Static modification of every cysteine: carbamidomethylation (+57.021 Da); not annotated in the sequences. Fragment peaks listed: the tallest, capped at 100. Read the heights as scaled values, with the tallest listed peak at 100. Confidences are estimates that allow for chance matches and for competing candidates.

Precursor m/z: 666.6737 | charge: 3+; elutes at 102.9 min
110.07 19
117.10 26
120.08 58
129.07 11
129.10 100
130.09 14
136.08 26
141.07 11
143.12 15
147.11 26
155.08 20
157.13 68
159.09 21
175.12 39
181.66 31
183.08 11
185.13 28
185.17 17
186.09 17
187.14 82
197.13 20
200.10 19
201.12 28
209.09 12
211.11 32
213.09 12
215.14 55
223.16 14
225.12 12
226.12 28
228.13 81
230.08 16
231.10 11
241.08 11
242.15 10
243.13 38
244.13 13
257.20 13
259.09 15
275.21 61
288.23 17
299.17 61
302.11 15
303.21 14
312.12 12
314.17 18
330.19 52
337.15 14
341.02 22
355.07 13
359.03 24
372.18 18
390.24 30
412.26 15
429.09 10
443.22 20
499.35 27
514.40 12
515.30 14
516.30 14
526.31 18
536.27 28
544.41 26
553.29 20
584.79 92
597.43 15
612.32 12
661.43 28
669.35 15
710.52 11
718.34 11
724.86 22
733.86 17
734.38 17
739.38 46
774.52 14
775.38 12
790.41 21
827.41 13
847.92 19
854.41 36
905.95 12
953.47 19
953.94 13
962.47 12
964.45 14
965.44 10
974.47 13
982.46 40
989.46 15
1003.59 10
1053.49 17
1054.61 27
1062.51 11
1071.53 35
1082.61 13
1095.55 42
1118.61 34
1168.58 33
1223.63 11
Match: ELFAAQGLPPFADDHITR (90%)
Modified residues: none; Chemical formula: C91H136N24O27; Monoisotopic mass: 1997.0007 Da; Mass error: -0.7 ppm; Bond coverage: 7 of 17; From protein: Putative S-adenosyl-L-methionine-dependent methyltransferase Rv3399 (Rv3399, P9WFH1); Residues whose order the peaks leave open: E1-L2, F3-L8, A12-D14, H15-T17
Assignments: 175.12 [y1], 526.31 [y4], 827.41 [y7], 974.47 [y8], 1071.53 [y9], 536.27 [y9++], 1168.58 [y10], 584.79 [y10++], 243.13 [b2], 724.86 [y13-H2O++], 225.12 [b2-H2O], 443.22 [b4-H2O], 215.14 [a2], 110.07 [immonium H], 120.08 [immonium F]
Probable second peptide in the scan: VQALEEANNDLENKIQDWYDKK, charge 4, m/z 666.58; its peaks: 147.11 [y1], 228.13 [b2], 275.21 [y2], 299.17 [b3], 390.24 [y3], 412.26 [b4], 739.38 [y5], 854.41 [y6], 982.46 [y7], 1095.55 [y8]

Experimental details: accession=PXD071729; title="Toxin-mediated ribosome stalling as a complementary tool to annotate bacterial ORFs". The sample was prepared from Mycobacterium tuberculosis H37Rv. The proteins underwent trypsin digestion. Measured on Orbitrap Eclipse.